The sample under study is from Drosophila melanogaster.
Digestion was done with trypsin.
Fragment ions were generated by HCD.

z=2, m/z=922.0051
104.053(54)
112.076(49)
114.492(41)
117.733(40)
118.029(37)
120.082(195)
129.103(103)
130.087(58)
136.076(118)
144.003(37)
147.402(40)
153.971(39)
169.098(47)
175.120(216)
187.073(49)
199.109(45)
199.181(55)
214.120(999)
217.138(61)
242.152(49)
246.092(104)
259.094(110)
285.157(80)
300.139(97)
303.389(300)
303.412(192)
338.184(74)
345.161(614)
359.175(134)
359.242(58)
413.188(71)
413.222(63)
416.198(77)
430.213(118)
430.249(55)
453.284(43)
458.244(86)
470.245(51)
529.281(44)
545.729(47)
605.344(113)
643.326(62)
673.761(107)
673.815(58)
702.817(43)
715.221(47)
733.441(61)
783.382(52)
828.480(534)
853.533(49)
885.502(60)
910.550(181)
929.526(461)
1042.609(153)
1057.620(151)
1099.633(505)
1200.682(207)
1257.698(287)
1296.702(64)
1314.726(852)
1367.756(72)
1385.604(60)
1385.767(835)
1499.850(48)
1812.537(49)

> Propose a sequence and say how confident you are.
VNMIAGGTGITPMLQLAR
Assignment confidence: 99%

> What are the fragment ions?
104.053  imm(M)
175.120  y1+
199.109  TP internal
214.120  b2+
242.152  LQ internal
246.092  NM internal
345.161  b3+
359.175  NMI internal
359.242  y3+
430.213  NMIA internal
430.249  a4+
458.244  b4+
470.245  PMLQ internal
529.281  b5+
643.326  b7+
783.382  b9-H2O+
828.480  y7+
929.526  y8+
1042.609  y9+
1099.633  y10+
1200.682  y11+
1257.698  y12+
1314.726  y13+
1367.756  y14-H2O+
1385.767  y14+

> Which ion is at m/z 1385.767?
The signal at m/z 1385.767 is annotated y14+: the last 14 residues (AGGTGITPMLQLAR), charge 1+.